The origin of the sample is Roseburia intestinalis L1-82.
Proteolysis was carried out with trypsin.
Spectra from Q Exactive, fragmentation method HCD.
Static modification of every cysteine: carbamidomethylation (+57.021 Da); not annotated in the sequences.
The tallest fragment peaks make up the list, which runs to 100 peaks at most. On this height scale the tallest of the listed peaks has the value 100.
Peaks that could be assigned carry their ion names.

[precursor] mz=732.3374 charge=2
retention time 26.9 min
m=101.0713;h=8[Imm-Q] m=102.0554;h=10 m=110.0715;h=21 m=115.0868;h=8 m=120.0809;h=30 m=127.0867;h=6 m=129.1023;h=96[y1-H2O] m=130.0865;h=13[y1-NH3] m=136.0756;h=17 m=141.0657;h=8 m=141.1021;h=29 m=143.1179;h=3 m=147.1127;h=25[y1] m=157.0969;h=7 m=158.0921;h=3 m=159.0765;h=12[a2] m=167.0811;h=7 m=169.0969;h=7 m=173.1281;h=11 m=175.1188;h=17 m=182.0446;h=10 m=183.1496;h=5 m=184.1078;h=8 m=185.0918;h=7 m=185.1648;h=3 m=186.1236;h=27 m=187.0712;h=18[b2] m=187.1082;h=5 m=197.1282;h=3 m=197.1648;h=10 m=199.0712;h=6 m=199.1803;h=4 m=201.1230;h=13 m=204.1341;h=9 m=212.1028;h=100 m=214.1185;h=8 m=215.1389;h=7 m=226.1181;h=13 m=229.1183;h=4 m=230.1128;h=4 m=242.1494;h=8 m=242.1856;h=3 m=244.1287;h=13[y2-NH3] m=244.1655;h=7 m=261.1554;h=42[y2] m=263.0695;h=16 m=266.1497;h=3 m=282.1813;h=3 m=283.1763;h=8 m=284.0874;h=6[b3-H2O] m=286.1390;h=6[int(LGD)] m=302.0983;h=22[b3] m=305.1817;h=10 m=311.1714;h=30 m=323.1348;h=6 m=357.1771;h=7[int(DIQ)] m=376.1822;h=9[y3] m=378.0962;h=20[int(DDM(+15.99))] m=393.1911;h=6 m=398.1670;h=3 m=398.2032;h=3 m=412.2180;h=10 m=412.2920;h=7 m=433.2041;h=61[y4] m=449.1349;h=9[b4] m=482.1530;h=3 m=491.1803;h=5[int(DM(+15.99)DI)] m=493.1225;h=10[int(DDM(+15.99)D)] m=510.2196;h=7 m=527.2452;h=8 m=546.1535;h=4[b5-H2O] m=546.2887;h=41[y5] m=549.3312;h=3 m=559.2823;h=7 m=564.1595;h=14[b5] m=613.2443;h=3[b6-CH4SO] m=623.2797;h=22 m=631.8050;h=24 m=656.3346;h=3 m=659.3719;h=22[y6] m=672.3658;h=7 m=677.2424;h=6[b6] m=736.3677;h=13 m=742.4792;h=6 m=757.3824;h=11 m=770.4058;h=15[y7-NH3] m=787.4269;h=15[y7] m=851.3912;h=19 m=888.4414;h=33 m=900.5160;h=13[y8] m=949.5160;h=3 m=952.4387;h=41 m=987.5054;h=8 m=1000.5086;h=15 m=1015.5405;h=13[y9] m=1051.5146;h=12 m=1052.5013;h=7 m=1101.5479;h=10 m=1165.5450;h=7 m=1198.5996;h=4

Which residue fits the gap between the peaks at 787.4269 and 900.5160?
Here the gap is 113.0891, a match for leucine or isoleucine (L/I) with its residue mass of 113.0841.

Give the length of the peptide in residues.
Length: 13 residues.

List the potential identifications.
1. ADDM(+15.99)DIQILGDNK: 99%
Further peaks fit a co-eluting peptide: LSPNVTDITEM(+15.99)AR [z=2] - y1 175.12, b2 201.12, y3 393.19, b4 412.22, y5 623.28, y6 736.37, y7 851.39, y8 952.44, y9 1051.51, y10 1165.55